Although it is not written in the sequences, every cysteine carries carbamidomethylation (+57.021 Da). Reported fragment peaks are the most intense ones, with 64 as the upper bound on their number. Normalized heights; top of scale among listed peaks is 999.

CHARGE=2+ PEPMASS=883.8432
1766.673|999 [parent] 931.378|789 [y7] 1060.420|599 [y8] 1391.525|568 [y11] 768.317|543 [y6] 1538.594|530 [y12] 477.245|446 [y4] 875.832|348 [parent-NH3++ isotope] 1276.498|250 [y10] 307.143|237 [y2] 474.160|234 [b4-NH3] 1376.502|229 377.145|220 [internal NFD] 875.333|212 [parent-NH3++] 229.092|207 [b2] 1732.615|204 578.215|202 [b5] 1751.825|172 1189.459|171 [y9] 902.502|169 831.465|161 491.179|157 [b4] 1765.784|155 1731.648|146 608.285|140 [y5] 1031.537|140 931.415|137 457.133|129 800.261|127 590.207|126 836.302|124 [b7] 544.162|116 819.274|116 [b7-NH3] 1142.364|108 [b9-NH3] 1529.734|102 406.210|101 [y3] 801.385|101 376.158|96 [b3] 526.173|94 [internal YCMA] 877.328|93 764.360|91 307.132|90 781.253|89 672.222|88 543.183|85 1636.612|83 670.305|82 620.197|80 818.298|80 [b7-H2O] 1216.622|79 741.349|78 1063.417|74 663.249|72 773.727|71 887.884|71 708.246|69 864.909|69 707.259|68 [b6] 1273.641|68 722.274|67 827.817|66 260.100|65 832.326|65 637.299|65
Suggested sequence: NNFDSEEYCMAVCK
Chance of being right: 99%
Modifications: only the fixed ones
Calculated mass: 1765.6746 Da
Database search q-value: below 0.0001
Order not fixed by the main ion series: C13-K14

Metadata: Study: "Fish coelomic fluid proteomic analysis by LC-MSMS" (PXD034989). The proteins underwent trypsin digestion. Mass spectrometer: timsTOF Pro.